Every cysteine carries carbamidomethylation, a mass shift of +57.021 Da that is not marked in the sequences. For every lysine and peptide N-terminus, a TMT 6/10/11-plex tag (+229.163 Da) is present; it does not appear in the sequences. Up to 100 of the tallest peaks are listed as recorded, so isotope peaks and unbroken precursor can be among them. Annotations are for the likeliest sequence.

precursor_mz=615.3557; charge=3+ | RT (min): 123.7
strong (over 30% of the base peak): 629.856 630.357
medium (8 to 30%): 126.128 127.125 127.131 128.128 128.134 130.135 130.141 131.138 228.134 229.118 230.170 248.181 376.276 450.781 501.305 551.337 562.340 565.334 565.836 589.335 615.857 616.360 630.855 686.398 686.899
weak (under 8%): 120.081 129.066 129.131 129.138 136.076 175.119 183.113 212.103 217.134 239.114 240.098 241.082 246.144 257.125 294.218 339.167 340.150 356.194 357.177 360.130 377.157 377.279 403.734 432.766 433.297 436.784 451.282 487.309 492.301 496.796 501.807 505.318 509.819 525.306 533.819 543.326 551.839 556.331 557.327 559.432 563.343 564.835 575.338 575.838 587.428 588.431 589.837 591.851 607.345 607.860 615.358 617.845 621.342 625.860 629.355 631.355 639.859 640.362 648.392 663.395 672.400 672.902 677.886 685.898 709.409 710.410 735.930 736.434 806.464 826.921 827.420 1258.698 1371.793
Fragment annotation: 246.144 y2, 587.428 b1, 294.218 b1++, 450.781 b4++, 501.305 b5++, 565.334 b6++, 1258.698 b7, 629.856 b7++, 1371.793 b8, 686.398 b8++, 735.930 b9++, 228.134 y2-H2O, 229.118 y2-NH3, 356.194 y3-H2O, 357.177 y3-NH3, 492.301 b5-H2O++, 556.331 b6-H2O++, 621.342 b7-NH3++, 677.886 b8-NH3++, 559.432 a1, 615.358 precursor+++, 257.125 int. QQ, 230.170 whole tag, 126.128 tag reporter, 127.125 tag reporter, 127.131 tag reporter, 128.128 tag reporter, 128.134 tag reporter, 129.131 tag reporter, 129.138 tag reporter, 130.135 tag reporter, 130.141 tag reporter, 131.138 tag reporter, 451.282 b4++ 13C, 501.807 b5++ 13C, 565.836 b6++ 13C, 588.431 b1 13C, 630.357 b7++ 13C, 630.855 b7++ 13C2, 631.355 b7++ 13C3, 686.899 b8++ 13C, 736.434 b9++ 13C
Ranked matches: {"KPSETQELVQQV": "99%"}
Monoisotopic mass: 1843.0457 Da
Explained intensity: 64%
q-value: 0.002
From protein: AP-2 complex subunit beta (AP2B1, P63010)
Location: 495-506
Organism: Homo sapiens
Cleavage: one end was not made by the enzyme
Residues the ladder does not order: P2-E4, Q11-V12

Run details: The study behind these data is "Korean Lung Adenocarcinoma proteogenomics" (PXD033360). This one is from Homo sapiens. Recorded for this sample: material: lung tissue; clinical group: never-smoker lung adenocarcinoma without EGFR or ALK alteration; extract: tryptic peptides, high-pH reversed-phase fraction, global proteome; fraction: 10. The digest was prepared with trypsin. MS instrument: Q Exactive | fragmentation: HCD.